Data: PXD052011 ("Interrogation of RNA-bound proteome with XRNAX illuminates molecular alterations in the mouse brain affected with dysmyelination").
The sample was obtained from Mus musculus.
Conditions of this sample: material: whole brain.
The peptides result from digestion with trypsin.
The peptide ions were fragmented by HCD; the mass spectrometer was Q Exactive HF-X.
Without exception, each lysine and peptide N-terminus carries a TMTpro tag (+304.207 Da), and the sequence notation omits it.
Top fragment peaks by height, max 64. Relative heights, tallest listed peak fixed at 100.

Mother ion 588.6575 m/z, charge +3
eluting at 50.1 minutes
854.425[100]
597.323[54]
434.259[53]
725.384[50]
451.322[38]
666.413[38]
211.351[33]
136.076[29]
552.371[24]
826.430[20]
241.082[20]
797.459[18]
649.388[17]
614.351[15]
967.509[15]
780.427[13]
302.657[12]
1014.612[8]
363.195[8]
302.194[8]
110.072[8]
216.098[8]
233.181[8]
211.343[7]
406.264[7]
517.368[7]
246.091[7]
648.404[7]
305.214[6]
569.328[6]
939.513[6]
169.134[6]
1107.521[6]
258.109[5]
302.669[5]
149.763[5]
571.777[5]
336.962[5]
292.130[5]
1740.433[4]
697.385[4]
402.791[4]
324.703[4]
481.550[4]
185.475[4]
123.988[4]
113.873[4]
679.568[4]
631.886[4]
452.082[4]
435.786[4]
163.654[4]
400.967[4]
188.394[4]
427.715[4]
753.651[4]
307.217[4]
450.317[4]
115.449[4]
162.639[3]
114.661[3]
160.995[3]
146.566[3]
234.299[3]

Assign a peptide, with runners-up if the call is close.
1. EYQELMNTK 0.99

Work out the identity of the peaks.
451.322 (y1+); 552.371 (y2+); 666.413 (y3+); 797.459 (y4+); 434.259 (b1+); 597.323 (b2+); 725.384 (b3+); 854.425 (b4+); 967.509 (b5+); 648.404 (y3-H2O+); 649.388 (y3-NH3+); 324.703 (y3-H2O++); 780.427 (y4-NH3+); 406.264 (a1+); 569.328 (a2+); 697.385 (a3+); 826.430 (a4+); 939.513 (a5+); 216.098 (int(NT)); 246.091 (int(MN)); 258.109 (int(QE)); 292.130 (int(YQ)); 136.076 (Y immonium); 305.214 (cleaved tag)

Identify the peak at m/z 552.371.
The signal at m/z 552.371 corresponds to y2+, namely the last 2 residues (TK), charge 1+.